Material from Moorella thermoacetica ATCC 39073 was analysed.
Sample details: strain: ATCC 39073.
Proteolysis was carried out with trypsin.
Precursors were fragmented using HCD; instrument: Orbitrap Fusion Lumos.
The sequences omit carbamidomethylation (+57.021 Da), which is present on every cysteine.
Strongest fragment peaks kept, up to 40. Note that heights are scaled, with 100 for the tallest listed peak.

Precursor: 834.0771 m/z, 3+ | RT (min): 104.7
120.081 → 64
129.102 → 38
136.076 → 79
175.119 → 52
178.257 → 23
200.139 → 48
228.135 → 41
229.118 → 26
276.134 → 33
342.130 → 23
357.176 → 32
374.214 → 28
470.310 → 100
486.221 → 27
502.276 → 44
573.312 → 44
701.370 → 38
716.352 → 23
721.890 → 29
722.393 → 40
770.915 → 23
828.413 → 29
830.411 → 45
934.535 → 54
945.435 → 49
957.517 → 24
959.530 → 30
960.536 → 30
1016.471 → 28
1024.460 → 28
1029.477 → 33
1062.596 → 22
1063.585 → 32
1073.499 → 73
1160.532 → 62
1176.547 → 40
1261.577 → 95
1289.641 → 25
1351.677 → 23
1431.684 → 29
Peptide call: NLEEVTAAIQGITSGADEQAGAAQR [fairly confident]
Chemical formula: C102H170N32O41 | Precursor error: -4.3 ppm | Observed mass: 2499.209 Da | Residues the ladder does not order: N1-L2, V5-A8, I9-Q10, G11-I12, G21-A22, A23-Q24
Ions assigned: 175.119 = y1; 374.214 = y3; 502.276 = y5; 573.312 = y6; 701.370 = y7; 830.411 = y8; 945.435 = y9; 1016.471 = y10; 1073.499 = y11; 1160.532 = y12; 1261.577 = y13; 1431.684 = y15; 716.352 = y15^2; 228.135 = b2; 357.176 = b3; 486.221 = b4; 828.413 = b8; 200.139 = a2; 229.118 = internal EV